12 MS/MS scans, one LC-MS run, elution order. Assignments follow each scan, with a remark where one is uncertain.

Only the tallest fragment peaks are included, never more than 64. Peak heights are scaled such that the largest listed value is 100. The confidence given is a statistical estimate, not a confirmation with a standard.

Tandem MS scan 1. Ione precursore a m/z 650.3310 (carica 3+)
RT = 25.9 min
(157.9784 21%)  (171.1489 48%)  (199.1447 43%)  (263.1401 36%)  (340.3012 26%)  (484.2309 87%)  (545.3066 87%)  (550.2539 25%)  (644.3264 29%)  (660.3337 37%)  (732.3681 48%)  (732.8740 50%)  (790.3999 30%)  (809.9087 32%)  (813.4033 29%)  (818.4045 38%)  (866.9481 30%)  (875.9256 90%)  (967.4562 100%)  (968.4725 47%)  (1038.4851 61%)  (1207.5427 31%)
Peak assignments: 545.31 [y5] | 660.33 [y6] | 1038.49 [y9] | 818.40 [y14^2] | 875.93 [y15^2] | 199.14 [b2] | 732.37 [y12-18^2] | 171.15 [a2] | 644.33 [precursor-18^3] | 732.87 [y12-18^2 isotope]
Top candidate: VVDGPW[+15.9949]KLQSYDPTTAR
How sure: 35%
Runners-up: VVDGP[+15.9949]WKLQSYDPTTAR 5%; other 60%

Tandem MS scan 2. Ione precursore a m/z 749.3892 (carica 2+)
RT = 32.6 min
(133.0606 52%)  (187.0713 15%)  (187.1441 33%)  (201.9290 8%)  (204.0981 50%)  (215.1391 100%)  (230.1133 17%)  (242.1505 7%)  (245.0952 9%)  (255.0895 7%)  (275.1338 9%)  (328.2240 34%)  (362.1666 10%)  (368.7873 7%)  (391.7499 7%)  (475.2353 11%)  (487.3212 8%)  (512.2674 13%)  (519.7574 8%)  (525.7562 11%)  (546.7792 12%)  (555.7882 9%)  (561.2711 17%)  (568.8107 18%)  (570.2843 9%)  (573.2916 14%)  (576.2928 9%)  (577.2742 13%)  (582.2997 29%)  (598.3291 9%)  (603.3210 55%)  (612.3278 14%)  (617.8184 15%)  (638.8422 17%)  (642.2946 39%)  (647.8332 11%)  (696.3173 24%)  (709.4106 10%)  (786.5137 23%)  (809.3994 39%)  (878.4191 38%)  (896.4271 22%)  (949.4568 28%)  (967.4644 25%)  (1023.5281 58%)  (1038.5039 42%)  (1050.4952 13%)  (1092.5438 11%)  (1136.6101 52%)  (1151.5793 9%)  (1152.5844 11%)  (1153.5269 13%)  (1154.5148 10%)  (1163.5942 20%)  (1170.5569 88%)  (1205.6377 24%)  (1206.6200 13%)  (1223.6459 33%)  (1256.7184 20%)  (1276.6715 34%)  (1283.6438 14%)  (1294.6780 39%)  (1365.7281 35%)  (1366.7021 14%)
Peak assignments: 133.06 [y1] | 204.10 [y2] | 275.13 [y3] | 362.17 [y4] | 1170.56 [y11] | 1283.64 [y12] | 215.14 [b2] | 328.22 [b3] | 709.41 [b6] | 1023.53 [b9] | 512.27 [b9^2] | 1136.61 [b10] | 568.81 [b10^2] | 1223.65 [b11] | 612.33 [b11^2] | 1294.68 [b12] | 1365.73 [b13] | 187.07 [y2-17] | 1153.53 [y11-17] | 577.27 [y11-17^2] | 1205.64 [b11-18] | 1206.62 [b11-17] | 603.32 [b11-18^2] | 1276.67 [b12-18] | 638.84 [b12-18^2] | 187.14 [a2] | 230.11 [int SAA]
Top candidate: TLIPFHNAELSAAN
How sure: 99%

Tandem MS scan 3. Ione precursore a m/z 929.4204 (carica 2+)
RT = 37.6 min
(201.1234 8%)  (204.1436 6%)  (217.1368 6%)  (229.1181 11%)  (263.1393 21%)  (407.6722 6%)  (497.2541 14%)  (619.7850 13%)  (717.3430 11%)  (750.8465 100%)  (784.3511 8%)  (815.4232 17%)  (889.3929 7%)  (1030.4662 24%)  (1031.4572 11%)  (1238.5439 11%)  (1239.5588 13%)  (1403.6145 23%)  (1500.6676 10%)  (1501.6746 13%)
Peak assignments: 263.14 [y2] | 497.25 [y4] | 717.34 [y6] | 1030.47 [y9] | 1403.61 [y12] | 1500.67 [y13] | 750.85 [y13^2] | 229.12 [b2] | 201.12 [a2] | 1501.67 [y13 isotope]
Top candidate: VEEPPFETPDGYPHPF
How sure: 90%

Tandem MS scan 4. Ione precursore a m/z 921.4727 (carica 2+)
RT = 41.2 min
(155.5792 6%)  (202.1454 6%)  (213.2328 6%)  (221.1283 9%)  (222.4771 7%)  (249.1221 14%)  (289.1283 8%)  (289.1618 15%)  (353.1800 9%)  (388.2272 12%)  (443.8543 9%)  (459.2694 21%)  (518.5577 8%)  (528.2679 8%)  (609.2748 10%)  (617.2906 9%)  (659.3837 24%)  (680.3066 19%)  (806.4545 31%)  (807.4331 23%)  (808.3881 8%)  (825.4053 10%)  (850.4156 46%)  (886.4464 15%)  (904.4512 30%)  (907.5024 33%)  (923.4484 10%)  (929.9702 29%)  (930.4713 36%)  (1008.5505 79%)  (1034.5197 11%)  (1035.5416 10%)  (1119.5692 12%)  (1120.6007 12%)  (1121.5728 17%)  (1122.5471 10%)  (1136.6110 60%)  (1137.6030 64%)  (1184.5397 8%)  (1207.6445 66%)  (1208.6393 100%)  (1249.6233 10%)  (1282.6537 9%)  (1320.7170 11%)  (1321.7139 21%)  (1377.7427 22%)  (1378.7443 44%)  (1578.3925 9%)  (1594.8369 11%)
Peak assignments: 289.16 [y2] | 388.23 [y3] | 459.27 [y4] | 659.38 [y6] | 806.45 [y7] | 907.50 [y8] | 1008.55 [y9] | 1137.60 [y10] | 1208.64 [y11] | 1321.71 [y12] | 1378.74 [y13] | 249.12 [b2] | 1119.57 [y10-18] | 617.29 [b6-17] | 221.13 [a2]
Top candidate: FTSQGLAQ[+0.9840]TTFSIAVNR
How sure: 45%
Runners-up: FTSQ[+0.9840]GLAQTTFSIAVNR 35%; other 20%

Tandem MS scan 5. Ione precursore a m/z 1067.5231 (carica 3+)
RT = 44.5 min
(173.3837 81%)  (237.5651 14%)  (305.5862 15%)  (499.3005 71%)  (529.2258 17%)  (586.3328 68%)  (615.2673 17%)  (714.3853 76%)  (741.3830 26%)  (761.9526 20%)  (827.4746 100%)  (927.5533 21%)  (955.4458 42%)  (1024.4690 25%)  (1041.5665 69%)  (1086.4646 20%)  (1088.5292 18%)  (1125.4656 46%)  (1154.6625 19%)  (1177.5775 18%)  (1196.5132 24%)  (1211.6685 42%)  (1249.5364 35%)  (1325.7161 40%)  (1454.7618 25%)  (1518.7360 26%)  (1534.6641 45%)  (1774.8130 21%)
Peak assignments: 499.30 [y4] | 586.33 [y5] | 714.39 [y6] | 827.47 [y7] | 1041.57 [y9] | 1154.66 [y10] | 1211.67 [y11] | 1325.72 [y12] | 1454.76 [y13] | 615.27 [b6] | 1086.46 [b10] | 1249.54 [b11] | 1534.66 [b14]
Top candidate: EAVEDAVQEN[+0.9840]YEGVIVENGLDVIQSPNLR
How sure: 45%
Runners-up: EAVEDAVQ[+0.9840]ENYEGVIVENGLDVIQSPNLR 45%; other 10%

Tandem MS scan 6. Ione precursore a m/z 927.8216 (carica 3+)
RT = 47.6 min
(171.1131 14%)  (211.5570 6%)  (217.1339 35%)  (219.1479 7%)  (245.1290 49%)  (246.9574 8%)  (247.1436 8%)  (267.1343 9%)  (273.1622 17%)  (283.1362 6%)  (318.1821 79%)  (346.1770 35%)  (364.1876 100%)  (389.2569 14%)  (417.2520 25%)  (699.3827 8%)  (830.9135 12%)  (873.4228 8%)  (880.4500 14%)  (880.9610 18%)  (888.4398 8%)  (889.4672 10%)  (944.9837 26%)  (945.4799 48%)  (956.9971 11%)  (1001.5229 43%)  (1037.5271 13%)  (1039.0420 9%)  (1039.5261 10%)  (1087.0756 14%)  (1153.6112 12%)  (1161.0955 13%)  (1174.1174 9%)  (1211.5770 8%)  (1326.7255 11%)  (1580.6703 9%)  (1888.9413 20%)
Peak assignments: 267.13 [y2] | 364.19 [y3] | 171.11 [b2] | 318.18 [b3] | 417.25 [b4] | 699.38 [b7] | 1039.04 [b20^2] | 346.18 [y3-18] | 957.00 [b19-17^2] | 389.26 [a4] | 217.13 [int PF-28] | 219.15 [int VF-28] | 245.13 [int PF] | 247.14 [int VF]
Top candidate: AVFVPNASYSGPVKPSLSQFVELPFT
How sure: 90%

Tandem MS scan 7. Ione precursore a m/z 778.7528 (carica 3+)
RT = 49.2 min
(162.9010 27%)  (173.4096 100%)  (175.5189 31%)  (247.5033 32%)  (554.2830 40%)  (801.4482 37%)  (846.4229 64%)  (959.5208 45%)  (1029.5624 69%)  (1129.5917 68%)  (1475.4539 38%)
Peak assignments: 846.42 [y8] | 959.52 [y9] | 1129.59 [y11] | 554.28 [b5]
Top candidate: IDPEVPLAEQIGLLAELQ[+0.9840]AEGK
How sure: 55%
Runners-up: other 45%

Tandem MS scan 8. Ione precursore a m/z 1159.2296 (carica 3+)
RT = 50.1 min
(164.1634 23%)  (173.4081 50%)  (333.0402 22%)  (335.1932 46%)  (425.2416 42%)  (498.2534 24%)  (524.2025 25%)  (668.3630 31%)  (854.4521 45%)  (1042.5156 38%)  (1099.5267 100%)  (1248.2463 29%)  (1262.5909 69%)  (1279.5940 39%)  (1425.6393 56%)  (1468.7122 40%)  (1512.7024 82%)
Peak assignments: 335.19 [y3] | 498.25 [y4] | 668.36 [y6] | 854.45 [y7] | 1042.52 [y9] | 1099.53 [y10] | 1262.59 [y11] | 1425.64 [y12] | 1512.70 [b13] | 425.24 [int PVID]
Top candidate: ATYPLQEVM[+15.9949]YTQAPVIDLYYGGMWGLYSTK selected as M+1
How sure: 85%
Runners-up: other 15%

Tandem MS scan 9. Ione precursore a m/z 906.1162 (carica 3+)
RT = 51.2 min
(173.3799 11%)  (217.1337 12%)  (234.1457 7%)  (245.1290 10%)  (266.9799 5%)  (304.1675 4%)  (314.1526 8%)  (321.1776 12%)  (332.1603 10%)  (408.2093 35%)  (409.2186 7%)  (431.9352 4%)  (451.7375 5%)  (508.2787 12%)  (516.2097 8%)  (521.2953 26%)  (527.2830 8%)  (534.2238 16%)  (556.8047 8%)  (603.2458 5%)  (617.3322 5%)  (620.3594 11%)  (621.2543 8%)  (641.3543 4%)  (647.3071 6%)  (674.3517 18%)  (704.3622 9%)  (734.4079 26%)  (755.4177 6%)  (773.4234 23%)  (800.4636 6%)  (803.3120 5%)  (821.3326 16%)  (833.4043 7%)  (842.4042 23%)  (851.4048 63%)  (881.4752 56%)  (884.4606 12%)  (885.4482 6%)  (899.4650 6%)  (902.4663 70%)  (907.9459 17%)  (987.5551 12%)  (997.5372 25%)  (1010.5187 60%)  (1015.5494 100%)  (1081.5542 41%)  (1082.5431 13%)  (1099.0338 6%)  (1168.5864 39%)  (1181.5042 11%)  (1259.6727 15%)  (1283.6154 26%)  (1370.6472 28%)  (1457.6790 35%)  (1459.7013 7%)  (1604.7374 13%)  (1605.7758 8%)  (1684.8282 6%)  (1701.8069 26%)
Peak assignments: 234.15 [y2] | 321.18 [y3] | 408.21 [y4] | 521.30 [y5] | 620.36 [y6] | 734.41 [y7] | 881.48 [y8] | 1010.52 [y9] | 1081.55 [y10] | 1168.59 [y11] | 1283.62 [y12] | 1370.65 [y13] | 1457.68 [y14] | 1604.74 [y15] | 1701.81 [y16] | 851.40 [y16^2] | 907.95 [y17^2] | 527.28 [b5] | 674.35 [b6] | 773.42 [b7] | 902.47 [b8] | 1015.55 [b9] | 1259.67 [b11] | 842.40 [y16-18^2] | 755.42 [b7-18] | 884.46 [b8-18] | 997.54 [b9-18] | 987.56 [a9] | 217.13 [int PF-28] | 245.13 [int PF] | 314.15 [int PFS-18] | 332.16 [int PFS] | 534.22 [int PFSSD] | 621.25 [int PFSSDS]
Top candidate: PTLSQFVELPFSSDSAEFNVLSSSK
How sure: 99%

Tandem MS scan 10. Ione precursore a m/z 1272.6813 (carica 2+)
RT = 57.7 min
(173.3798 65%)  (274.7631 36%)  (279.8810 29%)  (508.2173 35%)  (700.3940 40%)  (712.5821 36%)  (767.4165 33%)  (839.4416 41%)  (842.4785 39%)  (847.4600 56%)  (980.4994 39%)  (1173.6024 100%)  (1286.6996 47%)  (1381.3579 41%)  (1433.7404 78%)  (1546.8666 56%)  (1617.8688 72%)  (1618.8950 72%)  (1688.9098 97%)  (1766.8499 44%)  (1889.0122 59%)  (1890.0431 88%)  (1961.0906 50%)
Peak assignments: 700.39 [y6] | 842.48 [y8] | 1173.60 [y11] | 1286.70 [y12] | 1433.74 [y13] | 1546.87 [y14] | 1617.87 [y15] | 1688.91 [y16] | 1889.01 [y18] | 839.44 [b9-17] | 980.50 [b11-18]
Top candidate: SALQNAASIAALFLTTEAAIVDKPE
How sure: 90%

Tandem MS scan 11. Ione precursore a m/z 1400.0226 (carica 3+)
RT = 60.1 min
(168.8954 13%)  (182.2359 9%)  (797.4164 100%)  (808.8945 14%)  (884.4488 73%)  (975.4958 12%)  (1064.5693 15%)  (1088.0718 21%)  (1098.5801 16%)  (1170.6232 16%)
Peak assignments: 797.42 [y7] | 884.45 [y8] | 1098.58 [y10]
Top candidate: Q[+0.9840]LSTATTILQQDEAYC[+57.0215]TLAVNSDLYNLATLSPPNDLNK selected as M+1
How sure: 30%
Runners-up: QLSTATTILQ[+0.9840]QDEAYC[+57.0215]TLAVNSDLYNLATLSPPNDLNK selected as M+1 30%; other 40%

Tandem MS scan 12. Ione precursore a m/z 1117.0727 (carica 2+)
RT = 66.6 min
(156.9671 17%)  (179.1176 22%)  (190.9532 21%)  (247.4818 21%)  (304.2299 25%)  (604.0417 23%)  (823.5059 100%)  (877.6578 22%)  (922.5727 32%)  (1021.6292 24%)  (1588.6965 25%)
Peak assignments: 823.51 [y7] | 922.57 [y8] | 1021.63 [y9]
Top candidate: LLGDDSN[+0.9840]GYFQ[+0.9840]VVPDLPILR
How sure: 50%
Runners-up: other 50%

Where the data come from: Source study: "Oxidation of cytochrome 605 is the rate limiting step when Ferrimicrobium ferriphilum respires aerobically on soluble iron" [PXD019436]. The sample was sourced from Ferrimicrobium acidiphilum DSM 19497. Recorded for this sample: strain: DSM 19497; material: cells. The protein sample was treated with trypsin for digestion. Fragmentation by HCD; spectra measured on Orbitrap Fusion.